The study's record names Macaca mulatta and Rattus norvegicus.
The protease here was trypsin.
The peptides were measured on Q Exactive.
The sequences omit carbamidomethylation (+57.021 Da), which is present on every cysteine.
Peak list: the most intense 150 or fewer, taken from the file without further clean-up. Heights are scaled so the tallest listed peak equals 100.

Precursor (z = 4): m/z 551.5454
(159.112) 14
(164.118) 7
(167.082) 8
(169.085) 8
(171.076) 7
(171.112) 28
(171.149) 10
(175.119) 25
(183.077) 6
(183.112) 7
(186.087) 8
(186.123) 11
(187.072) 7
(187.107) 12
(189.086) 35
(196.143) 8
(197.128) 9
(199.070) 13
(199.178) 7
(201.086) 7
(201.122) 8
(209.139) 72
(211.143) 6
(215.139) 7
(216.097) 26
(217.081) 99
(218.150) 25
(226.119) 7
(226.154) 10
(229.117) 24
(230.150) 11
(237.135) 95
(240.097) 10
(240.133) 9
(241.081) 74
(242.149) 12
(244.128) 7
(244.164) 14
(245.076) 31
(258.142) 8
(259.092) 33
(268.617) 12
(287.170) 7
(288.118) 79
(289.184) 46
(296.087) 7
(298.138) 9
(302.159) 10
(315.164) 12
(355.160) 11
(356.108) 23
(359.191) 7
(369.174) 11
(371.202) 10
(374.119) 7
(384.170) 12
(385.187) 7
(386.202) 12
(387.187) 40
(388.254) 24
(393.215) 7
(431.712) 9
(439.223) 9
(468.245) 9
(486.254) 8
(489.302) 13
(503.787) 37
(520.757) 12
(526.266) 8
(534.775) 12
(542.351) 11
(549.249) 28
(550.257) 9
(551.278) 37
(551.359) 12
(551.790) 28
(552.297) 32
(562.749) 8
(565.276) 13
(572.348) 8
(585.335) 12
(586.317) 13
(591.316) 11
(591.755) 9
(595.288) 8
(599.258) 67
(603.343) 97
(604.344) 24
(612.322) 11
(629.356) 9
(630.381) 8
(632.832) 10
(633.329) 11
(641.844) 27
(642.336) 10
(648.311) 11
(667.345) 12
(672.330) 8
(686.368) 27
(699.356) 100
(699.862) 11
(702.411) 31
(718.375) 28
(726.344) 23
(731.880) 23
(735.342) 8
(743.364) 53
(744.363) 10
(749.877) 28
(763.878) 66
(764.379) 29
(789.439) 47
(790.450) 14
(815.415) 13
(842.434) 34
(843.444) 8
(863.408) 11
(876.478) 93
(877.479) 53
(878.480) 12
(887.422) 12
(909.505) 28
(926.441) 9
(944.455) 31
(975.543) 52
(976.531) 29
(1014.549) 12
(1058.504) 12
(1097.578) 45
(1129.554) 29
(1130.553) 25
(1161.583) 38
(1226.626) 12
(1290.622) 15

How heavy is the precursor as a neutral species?
2202.152 Da, from (m/z − 1.00728) × 4.

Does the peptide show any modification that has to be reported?
No modification to report.

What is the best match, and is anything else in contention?
TKEQANAVSEAVVSSVNTVAAK (0.99)

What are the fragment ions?
218.150 y2 +AK | 289.184 y3 +A | 388.254 y4 +V | 489.302 y5 +T | 603.343 y6 +N | 702.411 y7 +V | 789.439 y8 +S | 876.478 y9 +S | 975.543 y10 +V | 230.150 b2 +TK | 359.191 b3 +E | 244.128 b4++ +Q | 672.330 b6 +AN | 743.364 b7 +A | 842.434 b8 +V | 1058.504 b10 +SE | 1129.554 b11 +A | 565.276 b11++ | 201.122 y2-NH3 | 585.335 y6-H2O | 586.317 y6-NH3 | 726.344 b7-NH3 | 520.757 b10-H2O++ | 699.356 b14-NH3++ | 240.133 AVS-H2O internal | 242.149 VAA internal | 258.142 AVS internal | 288.118 SEA internal | 315.164 VNT internal | 386.202 KEQ internal | 387.187 AVSE internal | 604.344 y6 isotope | 699.862 b14-NH3++ isotope | 744.363 b7 isotope | 790.450 y8 isotope | 843.444 b8 isotope | 877.479 y9 isotope | 878.480 y9 2nd isotope | 1130.553 b11 isotope

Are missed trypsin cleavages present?
The sequence shows 1: after K2.

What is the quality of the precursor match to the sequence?
+1.5 ppm, based on a calculated m/z of 551.5446.

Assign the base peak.
m/z 699.356 corresponds to b14-NH3++, i.e. the first 14 residues (TKEQANAVSEAVVS), charge 2+ after loss of ammonia.